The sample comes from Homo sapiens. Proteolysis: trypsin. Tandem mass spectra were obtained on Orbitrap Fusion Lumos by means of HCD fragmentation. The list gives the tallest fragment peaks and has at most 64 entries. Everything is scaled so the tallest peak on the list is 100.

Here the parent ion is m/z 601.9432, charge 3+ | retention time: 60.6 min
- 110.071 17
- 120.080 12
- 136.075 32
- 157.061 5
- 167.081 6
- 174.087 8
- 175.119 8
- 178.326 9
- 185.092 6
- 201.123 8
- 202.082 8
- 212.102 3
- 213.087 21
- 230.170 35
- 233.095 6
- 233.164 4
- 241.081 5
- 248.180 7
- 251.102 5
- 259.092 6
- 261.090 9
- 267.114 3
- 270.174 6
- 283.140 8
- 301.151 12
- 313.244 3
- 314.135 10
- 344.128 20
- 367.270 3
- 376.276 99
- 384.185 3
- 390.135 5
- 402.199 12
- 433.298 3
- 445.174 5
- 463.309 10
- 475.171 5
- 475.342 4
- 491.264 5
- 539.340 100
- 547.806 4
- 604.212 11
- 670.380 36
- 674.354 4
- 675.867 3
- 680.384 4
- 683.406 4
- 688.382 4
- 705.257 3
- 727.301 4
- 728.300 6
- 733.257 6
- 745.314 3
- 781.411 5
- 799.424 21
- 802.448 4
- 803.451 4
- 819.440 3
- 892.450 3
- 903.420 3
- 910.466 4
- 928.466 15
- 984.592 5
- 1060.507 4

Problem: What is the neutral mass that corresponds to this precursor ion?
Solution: It comes to 1802.808 Da, via (m/z − 1.00728) × 3.

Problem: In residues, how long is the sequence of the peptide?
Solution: Number of residues: 13.

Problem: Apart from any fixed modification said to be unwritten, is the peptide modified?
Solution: Yes, it is modified: a TMT 6/10/11-plex tag on K13.

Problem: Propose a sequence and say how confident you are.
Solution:
- NSVTPDMMEEMYK(tmt) (0.99)

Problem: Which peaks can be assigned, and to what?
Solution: 539.34 y2, 376.28 y1, 670.38 y3, 230.17 tag ion, 136.08 imm. Y, 799.42 y4, 213.09 internal-PD, 344.13 internal-PDM, 928.47 y5, 301.15 b3, 402.20 b4, 604.21 internal-PDMME, 314.14 internal-TPD, 261.09 internal-ME, 202.08 b2, 283.14 b3-H2O, 174.09 a2, 201.12 internal-VT, 185.09 internal-PD-CO, 233.10 internal-ME-CO, 259.09 internal-EE, 733.26 internal-PDMMEE, 728.30 b7-NH3, 270.17 y2²⁺, 781.41 y4-H2O, 390.14 internal-MEE, 475.17 internal-PDMM, 445.17 internal-TPDM, 241.08 internal-EE-H2O, 745.31 b7, 384.19 b4-H2O